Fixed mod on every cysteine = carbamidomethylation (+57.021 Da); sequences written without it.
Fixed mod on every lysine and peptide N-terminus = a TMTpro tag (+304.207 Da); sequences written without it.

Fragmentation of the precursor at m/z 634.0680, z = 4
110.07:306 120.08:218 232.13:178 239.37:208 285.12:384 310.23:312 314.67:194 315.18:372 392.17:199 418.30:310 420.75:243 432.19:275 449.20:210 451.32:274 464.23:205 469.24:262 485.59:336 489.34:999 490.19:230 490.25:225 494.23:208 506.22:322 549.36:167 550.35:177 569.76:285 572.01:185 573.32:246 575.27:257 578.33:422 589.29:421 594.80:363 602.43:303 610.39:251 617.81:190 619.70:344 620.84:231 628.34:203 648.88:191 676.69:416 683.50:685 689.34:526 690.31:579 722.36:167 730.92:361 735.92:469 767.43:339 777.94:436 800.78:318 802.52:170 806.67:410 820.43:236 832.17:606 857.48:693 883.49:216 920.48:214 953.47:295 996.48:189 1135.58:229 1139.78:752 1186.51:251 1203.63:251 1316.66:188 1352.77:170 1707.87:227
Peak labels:
m/z 506.22: y_4+
m/z 690.31: y_6+
m/z 490.19: y_8++
m/z 418.30: b_1+
m/z 489.34: b_2+
m/z 602.43: b_3+
Leading candidate: LAIQAYGASIVYCEPSDESR
Estimated probability: 0.90
Modifications: only the fixed ones | Share of listed intensity explained: 14% | Bond coverage: 6 of 19 | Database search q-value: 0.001 | Organism: Homo sapiens

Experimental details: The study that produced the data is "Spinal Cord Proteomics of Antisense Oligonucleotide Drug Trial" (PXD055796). Source organism: Homo sapiens. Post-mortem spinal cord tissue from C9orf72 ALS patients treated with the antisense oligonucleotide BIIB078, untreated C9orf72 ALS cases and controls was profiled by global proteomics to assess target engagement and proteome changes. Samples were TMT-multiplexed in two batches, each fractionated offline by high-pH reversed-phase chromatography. Sample details: run type: fraction series; material: spinal cord tissue; extract: high-pH reversed-phase peptide fraction; fraction: 87. The protease here was trypsin. For these measurements the instrument was Orbitrap Astral and fragmentation was done by HCD.